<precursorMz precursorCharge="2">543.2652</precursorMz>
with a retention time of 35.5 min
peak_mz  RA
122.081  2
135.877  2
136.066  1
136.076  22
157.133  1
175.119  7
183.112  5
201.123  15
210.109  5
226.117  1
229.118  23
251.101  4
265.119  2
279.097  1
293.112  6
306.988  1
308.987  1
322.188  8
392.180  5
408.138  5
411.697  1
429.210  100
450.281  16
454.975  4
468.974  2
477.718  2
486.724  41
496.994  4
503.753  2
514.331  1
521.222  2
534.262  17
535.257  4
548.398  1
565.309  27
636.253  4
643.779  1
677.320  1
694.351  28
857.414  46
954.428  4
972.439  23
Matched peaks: 175.119 [y1 +R] | 322.188 [y2 +F] | 450.281 [y3 +K] | 565.309 [y4 +D] | 694.351 [y5 +E] | 857.414 [y6 +Y] | 429.210 [y6^2] | 972.439 [y7 +D] | 486.724 [y7^2] | 229.118 [b2 +LD] | 392.180 [b3 +Y] | 521.222 [b4 +E] | 636.253 [b5 +D] | 677.320 [y5-NH3] | 954.428 [y7-H2O] | 477.718 [y7-H2O^2] | 201.123 [a2] | 534.262 [parent-H2O^2] | 251.101 [int(DY-CO)] | 265.119 [int(YE-CO)] | 279.097 [int(DY)] | 293.112 [int(YE)] | 408.138 [int(DYE)] | 136.076 [imm(Y)]
Best hit: LDYEDKFR [99%]
Modifications: none; Formula: C49H72N12O16; Precursor mass error: -2.8 ppm; Explained intensity: 91%; Bond coverage: 7 of 7; Measured neutral mass: 1084.516 Da; Residues whose order the peaks leave open: none

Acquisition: Organism of origin: Homo sapiens. Digestion was done with trypsin. Precursor fragmentation: HCD.